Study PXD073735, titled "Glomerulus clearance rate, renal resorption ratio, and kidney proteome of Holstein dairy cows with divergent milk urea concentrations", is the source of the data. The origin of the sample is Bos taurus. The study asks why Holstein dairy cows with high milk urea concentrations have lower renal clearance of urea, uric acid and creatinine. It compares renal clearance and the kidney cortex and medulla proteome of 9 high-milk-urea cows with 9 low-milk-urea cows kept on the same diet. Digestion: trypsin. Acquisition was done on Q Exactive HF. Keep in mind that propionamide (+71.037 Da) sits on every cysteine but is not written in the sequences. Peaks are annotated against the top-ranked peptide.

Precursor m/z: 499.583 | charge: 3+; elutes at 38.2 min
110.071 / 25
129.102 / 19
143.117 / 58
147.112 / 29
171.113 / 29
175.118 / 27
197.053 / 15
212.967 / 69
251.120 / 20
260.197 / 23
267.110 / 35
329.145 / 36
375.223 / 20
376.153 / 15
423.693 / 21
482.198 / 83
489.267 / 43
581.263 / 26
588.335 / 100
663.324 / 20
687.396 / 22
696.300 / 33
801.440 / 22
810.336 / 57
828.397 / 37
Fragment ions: y(5) 588.34; b(4) 482.20; b(7) 810.34; y(4) 489.27; int(VDN) 329.15; b(2) 267.11; b(6) 696.30; y(1) 147.11; b(5) 581.26; immonium H 110.07; y(2) 260.20; y(6) 687.40; y(7) 801.44; y(3) 375.22; y(1)-H2O 129.10
Possible sequences:
* HESQVDNVVNDLK (99%)
Mods: none | Share of listed intensity explained: 65% | Cleavages seen: 10 of 12 | Organism: Bos taurus | Stretches of unproven order: H1-E2, S3-Q4